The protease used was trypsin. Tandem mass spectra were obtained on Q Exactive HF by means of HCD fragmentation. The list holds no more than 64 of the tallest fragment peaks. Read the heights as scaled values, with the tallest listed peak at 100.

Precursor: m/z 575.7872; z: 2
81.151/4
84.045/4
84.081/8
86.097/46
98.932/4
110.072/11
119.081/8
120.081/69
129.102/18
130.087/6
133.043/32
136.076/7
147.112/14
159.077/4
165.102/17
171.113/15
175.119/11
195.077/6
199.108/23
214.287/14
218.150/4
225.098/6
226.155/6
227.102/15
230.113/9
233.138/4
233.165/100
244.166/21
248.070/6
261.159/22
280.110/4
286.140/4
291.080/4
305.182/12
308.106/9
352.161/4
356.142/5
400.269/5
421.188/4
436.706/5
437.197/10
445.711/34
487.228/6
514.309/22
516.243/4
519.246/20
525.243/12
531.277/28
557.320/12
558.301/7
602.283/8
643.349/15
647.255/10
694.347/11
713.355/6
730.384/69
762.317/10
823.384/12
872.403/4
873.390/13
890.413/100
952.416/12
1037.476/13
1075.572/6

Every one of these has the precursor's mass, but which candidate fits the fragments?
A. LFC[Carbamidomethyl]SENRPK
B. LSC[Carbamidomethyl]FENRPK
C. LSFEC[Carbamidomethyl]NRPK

Choice A (LFC[Carbamidomethyl]SENRPK). b and y ions with a match: 12 for A, 7 for B and 6 for C.

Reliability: near certain
Assignments: 84.045 -> E-H2O immonium; 84.081 -> K-NH3 immonium; 86.097 -> L/I immonium; 120.081 -> F immonium; 129.102 -> y1-H2O; 130.087 -> y1-NH3; 133.043 -> C(cam) immonium; 147.112 -> y1; 226.155 -> y2-H2O; 233.165 -> a2; 244.166 -> y2; 248.070 -> internal C[Carbamidomethyl]S; 261.159 -> b2; 280.110 -> internal FC[Carbamidomethyl]-CO; 308.106 -> internal FC[Carbamidomethyl]; 400.269 -> y3; 421.188 -> b3; 436.706 -> y7-H2O²⁺; 437.197 -> y7-NH3²⁺; 445.711 -> y7²⁺; 487.228 -> internal SENR; 514.309 -> y4; 519.246 -> y8²⁺; 643.349 -> y5; 713.355 -> y6-NH3; 730.384 -> y6; 872.403 -> y7-H2O; 873.390 -> y7-NH3; 890.413 -> y7; 1037.476 -> y8